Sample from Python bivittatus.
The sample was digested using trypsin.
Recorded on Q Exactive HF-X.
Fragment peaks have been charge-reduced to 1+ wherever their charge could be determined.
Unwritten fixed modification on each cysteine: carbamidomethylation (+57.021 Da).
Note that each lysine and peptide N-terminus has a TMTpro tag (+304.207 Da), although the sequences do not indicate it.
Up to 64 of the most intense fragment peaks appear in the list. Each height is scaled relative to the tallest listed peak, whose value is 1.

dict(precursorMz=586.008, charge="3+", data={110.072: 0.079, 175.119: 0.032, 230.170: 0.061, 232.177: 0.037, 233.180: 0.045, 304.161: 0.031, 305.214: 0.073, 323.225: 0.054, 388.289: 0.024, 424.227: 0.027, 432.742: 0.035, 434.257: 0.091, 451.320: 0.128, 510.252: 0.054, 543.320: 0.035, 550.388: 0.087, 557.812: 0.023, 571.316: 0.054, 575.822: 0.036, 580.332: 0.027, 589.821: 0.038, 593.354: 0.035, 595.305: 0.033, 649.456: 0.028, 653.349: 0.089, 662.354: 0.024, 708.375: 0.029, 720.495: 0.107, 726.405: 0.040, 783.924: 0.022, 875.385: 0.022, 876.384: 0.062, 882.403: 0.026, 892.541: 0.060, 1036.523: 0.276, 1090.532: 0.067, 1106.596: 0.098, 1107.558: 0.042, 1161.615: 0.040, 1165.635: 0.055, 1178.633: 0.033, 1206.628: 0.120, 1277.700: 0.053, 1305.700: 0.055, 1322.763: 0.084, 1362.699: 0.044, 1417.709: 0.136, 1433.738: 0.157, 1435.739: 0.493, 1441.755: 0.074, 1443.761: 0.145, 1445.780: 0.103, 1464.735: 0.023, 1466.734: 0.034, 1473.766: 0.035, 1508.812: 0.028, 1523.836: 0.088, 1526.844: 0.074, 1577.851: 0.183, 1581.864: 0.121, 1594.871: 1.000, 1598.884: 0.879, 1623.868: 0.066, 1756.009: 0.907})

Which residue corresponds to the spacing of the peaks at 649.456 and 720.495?
Subtraction gives 71.039, which matches the residue mass of alanine (A) (71.037).

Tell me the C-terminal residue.
K, that is, lysine.

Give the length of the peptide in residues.
Length: 10 residues.

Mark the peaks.
y_1	451.320
y_2	550.388
y_3	649.456
y_4	720.495
y_6	892.541
y_8++	593.354
y_9	1322.763
b_1	434.257
b_2	571.316
b_3	708.375
b_4++	432.742
b_6	1036.523
b_7	1107.558
b_8	1206.628
b_9	1305.700
b_9++	653.349
b_4-NH3++	424.227
b_6-NH3++	510.252
b_7-NH3	1090.532
b_8-NH3++	595.305
a_2	543.320
a_8	1178.633
a_9	1277.700
p-NH3+++	580.332
p	1756.009
imm H	110.072
whole tag	305.214

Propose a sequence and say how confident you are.
EHHRGDAVVK (high)

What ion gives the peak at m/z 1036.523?
m/z 1036.523 = b_6; the first 6 residues (EHHRGD), charge 1+.

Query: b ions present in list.
b1, b2, b3, b4, b6, b7, b8 and b9.

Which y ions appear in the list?
y1, y2, y3, y4, y6, y8 and y9.

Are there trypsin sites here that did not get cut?
Yes, 1; the enzyme did not cut after R4.